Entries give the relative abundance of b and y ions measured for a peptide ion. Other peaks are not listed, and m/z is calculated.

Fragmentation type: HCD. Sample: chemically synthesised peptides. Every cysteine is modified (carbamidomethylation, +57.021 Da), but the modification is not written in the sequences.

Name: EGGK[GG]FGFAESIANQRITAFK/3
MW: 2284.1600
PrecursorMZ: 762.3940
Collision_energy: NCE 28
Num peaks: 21
147.113 10 y1+
187.071 2 b2+
294.181 9 y2+
365.218 3 y3+
466.266 3 y4+
486.231 7 b4+
524.799 4 y9++
581.341 2 y10++
624.857 9 y11++
633.299 4 b5+
689.378 10 y12++
724.896 27 y13++
798.431 13 y14++
826.941 92 y15++
900.476 100 y16++
977.553 7 y8+
996.500 3 b18++
1048.590 9 y9+
1050.055 2 y18++
1161.674 2 y10+
1248.706 5 y11+

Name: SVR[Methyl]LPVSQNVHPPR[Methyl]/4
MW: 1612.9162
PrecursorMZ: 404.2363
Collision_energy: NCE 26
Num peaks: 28
179.116 3 b3++
187.108 3 b2+
189.135 7 y1+
192.124 2 y3++
235.658 6 b4++
260.653 6 y4++
284.184 68 b5++
286.187 4 y2+
310.187 2 y5++
316.839 2 y8+++
333.719 5 b6++
357.224 19 b3+
367.209 10 y6++
377.235 1 b7++
382.212 6 y10+++
383.240 68 y3+
431.238 6 y7++
470.309 51 b4+
474.754 100 y8++
476.613 23 y12+++
509.635 5 y13+++
520.299 30 y4+
524.288 15 y9++
572.815 9 y10++
619.367 6 y5+
666.430 6 b6+
733.410 11 y6+
948.501 2 y8+

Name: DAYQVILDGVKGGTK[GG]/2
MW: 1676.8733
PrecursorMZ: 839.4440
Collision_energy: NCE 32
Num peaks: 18
187.071 9 b2+
261.156 21 y1+
350.135 45 b3+
362.203 18 y2+
419.225 4 y3+
476.246 17 y4+
478.193 65 b4+
577.262 62 b5+
604.341 56 y5+
690.346 12 b6+
703.410 10 y6+
760.431 57 y7+
803.430 3 b7+
875.458 67 y8+
988.542 91 y9+
1101.626 100 y10+
1200.695 43 y11+
1328.753 9 y12+

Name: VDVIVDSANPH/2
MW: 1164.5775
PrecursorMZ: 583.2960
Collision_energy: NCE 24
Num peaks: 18
156.077 6 y1+
215.103 23 b2+
253.130 22 y2+
314.171 80 b3+
367.172 8 y3+
426.714 5 y8++
427.255 43 b4+
438.210 8 y4+
476.248 11 y9++
525.242 18 y5+
526.324 12 b5+
640.269 65 y6+
728.383 1 b7+
739.337 100 y7+
799.420 1 b8+
852.421 44 y8+
951.489 11 y9+
1066.516 6 y10+

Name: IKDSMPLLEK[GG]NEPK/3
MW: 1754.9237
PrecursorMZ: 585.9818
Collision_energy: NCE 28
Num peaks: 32
147.113 11 y1+
242.186 14 b2+
244.166 57 y2+
288.147 3 b5++
336.673 26 b6++
357.213 5 b3+
365.198 8 y5++
373.208 5 y3+
393.215 8 b7++
429.719 10 y6++
444.245 2 b4+
449.757 4 b8++
486.261 33 y7++
487.251 29 y4+
575.286 48 b5+
591.330 89 y9++
635.347 4 b10++
656.850 12 y10++
672.339 32 b6+
692.369 4 b11++
700.366 10 y11++
729.389 52 y5+
756.890 10 b12++
757.880 37 y12++
785.423 77 b7+
821.927 43 y13++
858.432 100 y6+
898.507 19 b8+
971.516 74 y7+
1027.549 6 b9+
1084.600 12 y8+
1181.652 28 y9+

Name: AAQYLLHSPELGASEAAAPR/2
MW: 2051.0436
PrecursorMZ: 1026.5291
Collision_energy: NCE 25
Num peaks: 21
271.140 4 b3+
272.172 14 y2+
434.203 8 b4+
485.283 8 y5+
547.287 27 b5+
660.372 28 b6+
696.847 38 y14++
753.389 20 y15++
797.430 63 b7+
809.931 5 y16++
829.416 6 y9+
884.462 71 b8+
891.463 15 y17++
942.500 7 y10+
991.010 6 y19++
1168.596 100 y12+
1223.642 5 b11+
1255.628 89 y13+
1392.687 77 y14+
1505.771 22 y15+
1780.886 7 b18+

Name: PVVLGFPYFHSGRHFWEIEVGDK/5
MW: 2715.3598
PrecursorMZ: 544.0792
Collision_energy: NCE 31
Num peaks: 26
147.113 24 y1+
197.128 39 b2+
262.140 3 y2+
296.197 28 b3+
319.161 37 y3+
330.682 2 y6++
409.281 8 b4+
418.230 40 y4+
466.302 53 b5+
547.272 29 y5+
566.278 14 y14+++
613.371 15 b6+
615.301 22 y15+++
630.306 2 y10++
643.330 3 b16+++
660.356 12 y6+
669.655 26 y16+++
686.344 9 b17+++
702.006 100 y17+++
729.388 3 b13++
736.868 3 y12++
780.384 24 y13++
789.399 10 y7+
848.913 21 y14++
922.447 25 y15++
975.478 8 y8+

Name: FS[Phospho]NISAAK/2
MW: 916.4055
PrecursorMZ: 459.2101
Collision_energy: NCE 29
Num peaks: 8
147.113 46 y1+
218.150 39 y2+
289.187 42 y3+
315.074 9 b2+
376.219 100 y4+
489.303 34 y5+
603.346 30 y6+
770.344 21 y7+

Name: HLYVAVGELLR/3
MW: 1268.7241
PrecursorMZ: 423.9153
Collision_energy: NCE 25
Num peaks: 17
175.119 8 y1+
251.150 19 b2+
288.203 10 y2+
292.663 2 b5++
294.179 2 y5++
343.713 3 y6++
401.287 28 y3+
414.214 12 b3+
513.282 31 b4+
530.330 12 y4+
584.319 74 b5+
587.351 100 y5+
683.388 5 b6+
686.420 16 y6+
740.409 3 b7+
757.457 4 y7+
869.452 2 b8+